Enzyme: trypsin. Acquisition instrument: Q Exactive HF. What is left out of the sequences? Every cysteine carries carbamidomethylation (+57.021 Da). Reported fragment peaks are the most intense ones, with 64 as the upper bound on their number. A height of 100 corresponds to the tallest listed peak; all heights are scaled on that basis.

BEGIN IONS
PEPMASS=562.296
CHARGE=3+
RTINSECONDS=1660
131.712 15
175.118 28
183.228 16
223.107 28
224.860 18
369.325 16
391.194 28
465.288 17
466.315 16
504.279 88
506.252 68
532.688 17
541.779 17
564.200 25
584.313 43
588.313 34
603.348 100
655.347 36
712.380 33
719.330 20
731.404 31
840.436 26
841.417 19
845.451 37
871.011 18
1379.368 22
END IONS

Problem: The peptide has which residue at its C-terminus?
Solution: It is arginine (R).

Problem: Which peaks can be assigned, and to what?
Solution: y1 175.118, y3 391.194, y4 504.279, b10++ 506.252, b11++ 541.779, b5 584.313, y5 603.348, b6 655.347, b7 712.380, y7 731.404, b8 840.436, y8 845.451

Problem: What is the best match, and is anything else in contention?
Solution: RIAENAGQNGAVISER - very strong

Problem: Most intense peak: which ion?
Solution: The peak at m/z 603.348 is the ion y5, which here means the last 5 residues (VISER), charge 1+.

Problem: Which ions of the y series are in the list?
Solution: y1, y3, y4, y5, y7 and y8.

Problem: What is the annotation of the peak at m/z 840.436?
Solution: The ion b8 gives the peak at m/z 840.436; it corresponds to the first 8 residues (RIAENAGQ), charge 1+.